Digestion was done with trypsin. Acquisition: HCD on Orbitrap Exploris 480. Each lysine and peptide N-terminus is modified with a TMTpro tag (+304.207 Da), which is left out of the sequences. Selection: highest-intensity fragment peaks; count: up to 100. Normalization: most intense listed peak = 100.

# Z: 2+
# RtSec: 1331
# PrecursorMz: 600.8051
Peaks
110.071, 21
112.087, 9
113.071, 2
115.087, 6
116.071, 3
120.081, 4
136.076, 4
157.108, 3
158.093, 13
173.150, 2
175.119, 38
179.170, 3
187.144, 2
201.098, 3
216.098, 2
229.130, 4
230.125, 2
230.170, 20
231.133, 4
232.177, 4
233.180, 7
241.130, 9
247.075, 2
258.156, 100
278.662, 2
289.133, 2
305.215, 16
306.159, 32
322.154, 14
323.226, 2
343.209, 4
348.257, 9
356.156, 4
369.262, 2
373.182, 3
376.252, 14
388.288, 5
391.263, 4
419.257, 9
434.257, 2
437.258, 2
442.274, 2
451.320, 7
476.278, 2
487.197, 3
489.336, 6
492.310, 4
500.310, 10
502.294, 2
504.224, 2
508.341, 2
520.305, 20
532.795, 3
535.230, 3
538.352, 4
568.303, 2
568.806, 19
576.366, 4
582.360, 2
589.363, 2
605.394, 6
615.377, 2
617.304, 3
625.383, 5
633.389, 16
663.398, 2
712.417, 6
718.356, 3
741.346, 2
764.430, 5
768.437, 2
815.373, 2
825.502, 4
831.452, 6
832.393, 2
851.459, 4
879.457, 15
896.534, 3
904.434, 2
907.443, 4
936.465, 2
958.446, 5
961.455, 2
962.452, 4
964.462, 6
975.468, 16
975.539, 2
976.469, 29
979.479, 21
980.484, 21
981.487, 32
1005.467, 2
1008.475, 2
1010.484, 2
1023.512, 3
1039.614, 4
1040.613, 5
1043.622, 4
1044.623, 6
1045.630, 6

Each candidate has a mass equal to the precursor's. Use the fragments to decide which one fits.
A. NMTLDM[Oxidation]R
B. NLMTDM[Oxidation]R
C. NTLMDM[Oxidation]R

C, NTLMDM[Oxidation]R.

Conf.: 0.95
Assigned peaks:
- 175.119: y1+
- 322.154: y2+
- 419.257: b1+
- 520.305: b2+
- 633.389: b3+
- 764.430: b4+
- 879.457: b5+
- 157.108: y1-H2O+
- 158.093: y1-NH3+
- 258.156: y2-CH4SO+
- 373.182: y3-CH4SO+
- 504.224: y4-CH4SO+
- 617.304: y5-CH4SO+
- 718.356: y6-CH4SO+
- 502.294: b2-H2O+
- 615.377: b3-H2O+
- 1008.475: b6-H2O+
- 391.263: a1+
- 492.310: a2+
- 605.394: a3+
- 851.459: a5+
- 568.806: parent-CH4SO++
- 112.087: imm R-NH3
- 305.215: whole tag